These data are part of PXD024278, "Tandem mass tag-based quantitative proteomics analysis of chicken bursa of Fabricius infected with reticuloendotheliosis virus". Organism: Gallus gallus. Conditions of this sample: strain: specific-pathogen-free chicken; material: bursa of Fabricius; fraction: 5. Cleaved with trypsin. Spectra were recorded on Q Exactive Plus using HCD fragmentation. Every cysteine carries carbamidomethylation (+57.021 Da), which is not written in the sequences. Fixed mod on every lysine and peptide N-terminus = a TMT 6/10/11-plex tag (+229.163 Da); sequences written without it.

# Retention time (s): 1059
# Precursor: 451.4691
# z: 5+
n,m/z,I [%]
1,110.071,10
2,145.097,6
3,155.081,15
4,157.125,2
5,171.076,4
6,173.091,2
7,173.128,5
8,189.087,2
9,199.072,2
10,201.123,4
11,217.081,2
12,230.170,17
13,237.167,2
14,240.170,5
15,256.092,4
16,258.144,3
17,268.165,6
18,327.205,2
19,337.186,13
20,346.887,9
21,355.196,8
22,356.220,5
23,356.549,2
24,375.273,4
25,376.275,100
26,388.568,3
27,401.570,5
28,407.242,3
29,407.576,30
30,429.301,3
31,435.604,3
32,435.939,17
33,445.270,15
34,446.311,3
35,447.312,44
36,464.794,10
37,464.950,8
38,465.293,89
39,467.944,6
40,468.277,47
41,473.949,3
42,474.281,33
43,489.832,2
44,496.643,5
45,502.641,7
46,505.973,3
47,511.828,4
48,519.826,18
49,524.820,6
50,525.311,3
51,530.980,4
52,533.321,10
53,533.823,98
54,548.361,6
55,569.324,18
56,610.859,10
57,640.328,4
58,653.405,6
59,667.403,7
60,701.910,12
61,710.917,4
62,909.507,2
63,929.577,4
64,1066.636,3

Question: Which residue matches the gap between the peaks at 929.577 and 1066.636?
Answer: Subtraction gives 137.059, which matches the residue mass of histidine (H) (137.059).

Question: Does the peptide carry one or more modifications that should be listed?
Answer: Negative.

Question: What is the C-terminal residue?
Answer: Lysine, symbol K.

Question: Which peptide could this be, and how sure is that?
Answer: IKNDHPGLSIGDTAK
Confidence in the match: firm, 99%
Other possibilities: nothing close

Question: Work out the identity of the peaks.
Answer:
376.275 y_1
533.823 b_5 2+
465.293 b_4 2+
468.277 PGLSI internal
447.312 y_2
474.281 b_9 3+
407.576 b_7 3+
569.324 b_12 3+
230.170 whole tag
445.270 b_8 3+
155.081 PG internal
701.910 b_9-H2O 2+
110.071 Imm-H
610.859 b_7 2+
355.196 PGLS internal
667.403 b_8 2+
548.361 y_3
268.165 PGL internal
524.820 b_5-H2O 2+
145.097 TA-CO internal
356.220 b_5 3+
173.128 LS-CO internal
530.980 b_11 3+
929.577 b_4
710.917 b_9 2+
201.123 LS internal
429.301 y_2-H2O
258.144 GLS internal
1066.636 b_5
525.311 b_5-NH3 2+
388.568 b_6 3+
199.072 DT-H2O internal
173.091 TA internal
189.087 DT-CO internal
217.081 DT internal

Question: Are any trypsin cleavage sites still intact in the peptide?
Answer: Missed cleavage count: 1; located after K2.

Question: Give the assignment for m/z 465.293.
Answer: The peak at m/z 465.293 is the ion b_4 2+, which here means the first 4 residues (IKND), charge 2+.

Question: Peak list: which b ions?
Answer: b4, b5, b6, b7, b8, b9, b11 and b12.

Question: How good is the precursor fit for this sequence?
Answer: The theoretical m/z is 451.4692, which gives an error of -0.3 ppm.